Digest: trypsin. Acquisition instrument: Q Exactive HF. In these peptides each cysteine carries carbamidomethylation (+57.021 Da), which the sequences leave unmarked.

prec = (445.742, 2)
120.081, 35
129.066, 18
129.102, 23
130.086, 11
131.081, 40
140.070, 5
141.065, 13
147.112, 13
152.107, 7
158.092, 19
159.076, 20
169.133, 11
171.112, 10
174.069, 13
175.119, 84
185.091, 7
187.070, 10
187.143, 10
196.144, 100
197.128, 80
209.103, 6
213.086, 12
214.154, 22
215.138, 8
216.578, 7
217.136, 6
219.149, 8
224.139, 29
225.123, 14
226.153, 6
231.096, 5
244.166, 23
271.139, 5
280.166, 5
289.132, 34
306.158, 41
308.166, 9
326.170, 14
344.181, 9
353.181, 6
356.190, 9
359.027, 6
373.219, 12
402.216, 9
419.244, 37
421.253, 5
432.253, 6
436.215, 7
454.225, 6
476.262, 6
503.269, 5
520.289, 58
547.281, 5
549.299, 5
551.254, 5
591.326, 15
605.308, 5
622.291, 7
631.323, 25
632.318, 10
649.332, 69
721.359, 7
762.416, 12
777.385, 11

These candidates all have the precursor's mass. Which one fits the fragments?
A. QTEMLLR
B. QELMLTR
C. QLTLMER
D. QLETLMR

QLETLMR, listed as D.

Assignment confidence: 0.99
Explained peaks: 175.119 y1 +R; 306.158 y2 +M; 419.244 y3 +L; 520.289 y4 +T; 649.332 y5 +E; 762.416 y6 +L; 158.092 y1-NH3; 289.132 y2-NH3; 402.216 y3-NH3; 503.269 y4-NH3; 631.323 y5-H2O; 224.139 b2-H2O; 225.123 b2-NH3; 353.181 b3-H2O; 454.225 b4-H2O; 214.154 a2; 187.143 int(TL-CO); 197.128 int(TL-H2O); 213.086 int(ET-H2O); 215.138 int(TL); 231.096 int(ET); 326.170 int(LET-H2O); 344.181 int(LET)